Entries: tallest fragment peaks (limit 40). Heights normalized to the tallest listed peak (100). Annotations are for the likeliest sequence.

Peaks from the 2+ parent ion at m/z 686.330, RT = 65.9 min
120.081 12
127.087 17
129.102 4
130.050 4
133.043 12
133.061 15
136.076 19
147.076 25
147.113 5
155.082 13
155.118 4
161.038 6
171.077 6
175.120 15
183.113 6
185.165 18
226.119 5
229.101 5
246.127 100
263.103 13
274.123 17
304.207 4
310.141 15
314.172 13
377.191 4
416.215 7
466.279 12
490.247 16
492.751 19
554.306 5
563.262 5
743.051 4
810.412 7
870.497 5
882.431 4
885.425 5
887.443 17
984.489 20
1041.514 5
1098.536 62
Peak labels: 175.120 is y1 +R | 563.262 is y4 +C[Carbamidomethyl]LD | 887.443 is y7 +PNI | 984.489 is y8 +P | 492.751 is y8^2 | 1041.514 is y9 +G | 1098.536 is y10 +G | 274.123 is b2 +C[Carbamidomethyl]I | 133.043 is a1 | 246.127 is a2 | 127.087 is internal GP-28 | 155.082 is internal GP
Proposed sequence: C[Carbamidomethyl]IGGPPNIC[Carbamidomethyl]LDR 0.99
Modifications: carbamidomethylation on C1 and carbamidomethylation on C9; Monoisotopic mass: 1370.6435 Da; Bonds covered: 6 of 11; Protein: Signal transducer and activator of transcription 3 (STAT3, P40763); Observed mass: 1370.645 Da; Termini: one end was not made by the enzyme; Stretches of unproven order: C1-I2, P6-I8, C9-D11

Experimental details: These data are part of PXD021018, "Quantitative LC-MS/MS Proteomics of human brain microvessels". The sample derives from Homo sapiens. Sample conditions: material: brain microvessels; extract: tryptic peptides (FASP). Proteins were proteolysed with trypsin. Acquisition details: instrument Q Exactive HF, fragmentation HCD.